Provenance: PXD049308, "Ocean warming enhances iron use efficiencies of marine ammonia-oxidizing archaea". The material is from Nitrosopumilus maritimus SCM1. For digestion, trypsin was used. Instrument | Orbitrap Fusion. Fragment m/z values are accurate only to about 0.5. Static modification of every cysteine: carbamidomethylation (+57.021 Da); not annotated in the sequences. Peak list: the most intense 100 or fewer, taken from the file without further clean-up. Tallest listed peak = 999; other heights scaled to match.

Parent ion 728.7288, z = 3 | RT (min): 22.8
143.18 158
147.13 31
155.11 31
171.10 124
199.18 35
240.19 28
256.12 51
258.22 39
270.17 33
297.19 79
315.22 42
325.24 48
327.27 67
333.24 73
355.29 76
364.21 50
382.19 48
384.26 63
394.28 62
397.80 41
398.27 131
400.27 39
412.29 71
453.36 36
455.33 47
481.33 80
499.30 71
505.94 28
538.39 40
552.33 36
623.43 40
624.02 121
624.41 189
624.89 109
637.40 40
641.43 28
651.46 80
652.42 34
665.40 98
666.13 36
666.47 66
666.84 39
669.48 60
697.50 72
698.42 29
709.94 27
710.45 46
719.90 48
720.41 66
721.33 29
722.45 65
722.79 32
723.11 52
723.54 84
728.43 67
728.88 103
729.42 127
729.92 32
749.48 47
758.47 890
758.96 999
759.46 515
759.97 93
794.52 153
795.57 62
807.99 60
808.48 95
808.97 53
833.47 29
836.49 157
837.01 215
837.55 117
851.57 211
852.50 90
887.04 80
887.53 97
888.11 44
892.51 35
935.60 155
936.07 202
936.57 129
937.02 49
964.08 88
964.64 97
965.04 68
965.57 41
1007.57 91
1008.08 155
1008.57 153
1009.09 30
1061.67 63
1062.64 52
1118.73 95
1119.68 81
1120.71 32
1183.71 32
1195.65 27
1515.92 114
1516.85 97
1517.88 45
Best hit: GLSGPTGVPGDKGPIGPPGPIGEK
Chance of being right: 99%
PTMs: none
Chemical formula: C97H158N26O31
Theoretical neutral mass: 2183.1586 Da
Precursor mass error: +2.7 ppm
Matched intensity: 39%
Bonds covered: 16 of 23
Species: Nitrosopumilus maritimus
Order not fixed by the main ion series: G1-L2, P9-D11, P18-I21, G22-E23
Fragment assignments: y1 at 147.13; y3 at 333.24; y7 at 697.50; y8 at 794.52; y8 2+ at 397.80; y9 at 851.57; y10 at 964.64; y11 at 1061.67; y12 at 1118.73; y13 2+ at 624.02; y16 at 1515.92; y16 2+ at 758.47; y17 2+ at 807.99; y18 2+ at 836.49; y19 2+ at 887.04; y20 2+ at 935.60; y21 2+ at 964.08; y22 2+ at 1007.57; b2 at 171.10; b5 at 412.29; b8 at 669.48; b3-H2O at 240.19; b4-H2O at 297.19; b5-H2O at 394.28; b8-H2O at 651.46; a2 at 143.18; a8 at 641.43; b8-H2O isotope at 652.42; y7 isotope at 698.42; y8 isotope at 795.57; y9 isotope at 852.50; y11 isotope at 1062.64; y12 isotope at 1119.68; y16 isotope at 1516.85